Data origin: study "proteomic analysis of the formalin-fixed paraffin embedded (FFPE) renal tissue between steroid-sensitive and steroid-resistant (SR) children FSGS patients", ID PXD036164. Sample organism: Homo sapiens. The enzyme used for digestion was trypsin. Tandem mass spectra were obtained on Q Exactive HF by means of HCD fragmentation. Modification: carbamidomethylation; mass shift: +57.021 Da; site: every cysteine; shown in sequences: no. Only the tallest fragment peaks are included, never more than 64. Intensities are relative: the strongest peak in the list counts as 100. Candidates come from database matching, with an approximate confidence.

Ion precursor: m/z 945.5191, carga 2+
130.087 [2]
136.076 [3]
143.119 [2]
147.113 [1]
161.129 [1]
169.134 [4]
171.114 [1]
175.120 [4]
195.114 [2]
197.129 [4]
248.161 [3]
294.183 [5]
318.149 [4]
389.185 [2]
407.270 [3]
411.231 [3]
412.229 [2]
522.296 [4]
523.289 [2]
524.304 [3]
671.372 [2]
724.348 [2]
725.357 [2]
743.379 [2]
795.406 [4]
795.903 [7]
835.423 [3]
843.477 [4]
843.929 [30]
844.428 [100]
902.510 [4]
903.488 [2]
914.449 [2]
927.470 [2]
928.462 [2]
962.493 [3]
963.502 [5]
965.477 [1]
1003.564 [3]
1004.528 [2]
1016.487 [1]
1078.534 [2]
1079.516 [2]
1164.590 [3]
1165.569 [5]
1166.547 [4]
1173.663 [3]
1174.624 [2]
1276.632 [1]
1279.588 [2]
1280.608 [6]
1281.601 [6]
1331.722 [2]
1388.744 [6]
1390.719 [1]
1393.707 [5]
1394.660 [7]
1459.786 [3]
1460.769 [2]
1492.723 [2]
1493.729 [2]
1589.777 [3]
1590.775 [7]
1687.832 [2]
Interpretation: LGM(+15.99)IAGGTGITPM(+31.99)LQLIR, probability 0.40
Neutral mass: 1889.024 Da
Fragment annotation: y13 1388.744; y1 175.120; y7 902.510; b3 318.149; y14 1459.786; y8 1003.564; y10 1173.663; a2 143.119; y12 1331.722; b2 171.114